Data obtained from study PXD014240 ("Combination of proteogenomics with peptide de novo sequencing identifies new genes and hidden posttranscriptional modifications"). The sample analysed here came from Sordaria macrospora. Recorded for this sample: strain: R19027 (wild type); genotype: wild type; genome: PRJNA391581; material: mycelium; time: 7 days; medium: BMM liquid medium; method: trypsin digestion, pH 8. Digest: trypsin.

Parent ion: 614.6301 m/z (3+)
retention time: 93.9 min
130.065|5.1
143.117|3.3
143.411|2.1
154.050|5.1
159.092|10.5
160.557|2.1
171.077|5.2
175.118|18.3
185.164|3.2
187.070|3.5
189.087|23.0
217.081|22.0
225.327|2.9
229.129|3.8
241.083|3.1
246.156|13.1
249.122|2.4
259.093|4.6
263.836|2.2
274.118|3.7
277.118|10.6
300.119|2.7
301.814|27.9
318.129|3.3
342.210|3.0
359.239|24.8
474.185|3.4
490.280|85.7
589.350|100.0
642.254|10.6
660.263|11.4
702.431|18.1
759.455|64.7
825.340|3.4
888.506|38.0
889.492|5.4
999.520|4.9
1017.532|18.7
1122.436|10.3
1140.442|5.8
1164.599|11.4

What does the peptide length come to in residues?
A total of 16 residues.

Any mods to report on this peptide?
No, none.

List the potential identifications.
SETSSWFEEGLVMLAR [99%]

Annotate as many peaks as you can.
  159.092 Imm-W
  175.118 y1+
  187.070 internal EG
  189.087 a2+
  217.081 b2+
  229.129 y2-NH3+
  241.083 internal EE-H2O
  246.156 y2+
  249.122 internal FE-CO
  259.093 internal EE
  274.118 internal SW
  277.118 internal FE
  300.119 b3-H2O+
  318.129 b3+
  342.210 y3-NH3+
  359.239 y3+
  474.185 b5-H2O+
  490.280 y4+
  589.350 y5+
  660.263 b6-H2O+
  702.431 y6+
  759.455 y7+
  825.340 b7+
  888.506 y8+
  999.520 y9-H2O+
  1017.532 y9+
  1122.436 b10-H2O+
  1140.442 b10+
  1164.599 y10+

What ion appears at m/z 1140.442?
Peak m/z 1140.442 -> b10+: the first 10 residues (SETSSWFEEG), charge 1+.

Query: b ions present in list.
b2, b3, b7 and b10.